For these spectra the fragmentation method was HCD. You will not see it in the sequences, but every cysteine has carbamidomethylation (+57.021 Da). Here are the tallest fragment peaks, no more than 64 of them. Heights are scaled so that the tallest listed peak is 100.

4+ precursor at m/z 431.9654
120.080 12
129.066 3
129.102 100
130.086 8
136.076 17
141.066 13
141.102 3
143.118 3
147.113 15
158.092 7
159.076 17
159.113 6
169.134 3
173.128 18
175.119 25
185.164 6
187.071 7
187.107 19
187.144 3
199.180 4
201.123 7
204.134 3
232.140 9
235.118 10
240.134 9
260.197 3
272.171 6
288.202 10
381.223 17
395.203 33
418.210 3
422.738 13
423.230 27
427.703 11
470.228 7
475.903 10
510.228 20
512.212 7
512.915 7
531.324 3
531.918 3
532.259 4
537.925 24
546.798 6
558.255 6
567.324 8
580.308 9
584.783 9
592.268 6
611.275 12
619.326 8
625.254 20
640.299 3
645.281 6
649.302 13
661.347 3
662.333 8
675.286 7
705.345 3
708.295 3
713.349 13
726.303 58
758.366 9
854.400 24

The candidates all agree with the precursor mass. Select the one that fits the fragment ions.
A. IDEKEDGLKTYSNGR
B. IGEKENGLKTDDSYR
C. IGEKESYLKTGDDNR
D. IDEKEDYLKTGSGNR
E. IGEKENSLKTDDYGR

E, i.e. IGEKENSLKTDDYGR. b and y ions with a match: 3 for A, 6 for B, 7 for C, 2 for D and 14 for E.

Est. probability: 0.99
What each peak is:
- y6, 726.30
- y3, 395.20
- y1, 175.12
- y14^3, 537.93
- y7, 854.40
- y5, 625.25
- y4, 510.23
- int(SL-CO), 173.13
- imm(Y), 136.08
- int(GE-CO), 159.08
- y12^2, 713.35
- y11^2, 649.30
- y7^2, 427.70
- y12^3, 475.90
- y10^2, 584.78
- b7, 758.37
- y2, 232.14
- int(GE), 187.07
- int(SL), 201.12
- y1-NH3, 158.09
- y6-H2O, 708.30
- a2, 143.12
- y11-H2O^2, 640.30